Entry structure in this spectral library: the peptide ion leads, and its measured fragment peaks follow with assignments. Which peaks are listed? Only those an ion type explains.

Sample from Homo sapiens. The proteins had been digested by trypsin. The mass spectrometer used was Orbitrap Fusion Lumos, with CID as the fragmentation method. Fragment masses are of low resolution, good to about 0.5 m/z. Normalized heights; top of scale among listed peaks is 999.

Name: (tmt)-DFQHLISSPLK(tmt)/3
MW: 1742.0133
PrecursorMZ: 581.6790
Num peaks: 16
293.96 74 y3++
376.32 358 y1
377.29 56 y1 M+1
379.46 518 b4++
436.07 999 b5++
489.38 75 y2
492.60 907 b6++
536.20 314 b7++
586.45 114 y3
620.39 78 b3
621.38 40 b3 M+1
673.52 176 y4
684.83 87 b10++
757.46 72 b4
760.53 395 y5
873.66 157 y6
Est. probability: 0.99

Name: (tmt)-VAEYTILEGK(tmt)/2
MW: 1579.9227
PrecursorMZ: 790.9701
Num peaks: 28
301.32 134 a1
329.27 324 b1
376.33 155 y1
400.31 255 b2
433.37 873 y2
501.35 109 a3
529.44 651 b3
544.41 62 y3-H2O
562.43 515 y3
664.42 113 a4
675.46 801 y4
692.43 522 b4
765.50 92 a5
775.51 140 b5-H2O
782.00 478 prec-H2O++
793.55 89 b5
878.62 80 a6
888.60 334 b6-H2O
889.65 563 y6
906.61 519 b6
1019.72 534 b7
1052.71 721 y7
1148.74 802 b8
1163.73 60 y8-H2O
1181.74 346 y8
1205.75 152 b9
1252.79 999 y9
1253.79 54 y9 M+1
Est. probability: 0.99

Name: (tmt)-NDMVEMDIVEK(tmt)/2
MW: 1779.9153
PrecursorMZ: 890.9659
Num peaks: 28
344.27 73 b1
376.30 236 y1
459.24 598 b2
505.35 197 y2
562.43 41 a3
590.34 302 b3
604.41 230 y3
661.46 57 a4
689.43 329 b4
717.59 753 y4
818.54 351 b5
832.63 232 y5
833.60 56 y5 M+1
882.19 477 prec-H2O++
949.49 140 b6
963.57 297 y6
1064.56 999 b7
1074.67 92 y7-H2O
1092.70 477 y7
1177.62 283 b8
1178.59 52 b8 M+1
1191.75 254 y8
1276.71 260 b9
1322.80 580 y9
1405.73 365 b10
1406.66 37 b10 M+1
1419.77 51 y10-H2O
1437.82 124 y10
Est. probability: 0.99

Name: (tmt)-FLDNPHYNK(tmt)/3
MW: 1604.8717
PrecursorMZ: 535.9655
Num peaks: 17
376.32 146 y1
395.80 699 y4++
444.34 367 y5++
477.36 700 b6++
490.39 668 y2 or b2
501.37 375 y6++
530.24 306 prec-H2O+++
558.81 220 y7++ or b7++
605.44 755 b3
606.48 48 b3 M+1
653.44 999 y3
654.43 63 y3 M+1
719.48 661 b4
720.45 81 b4 M+1
790.53 91 y4
791.62 32 y4 M+1
816.48 50 b5
Est. probability: 0.99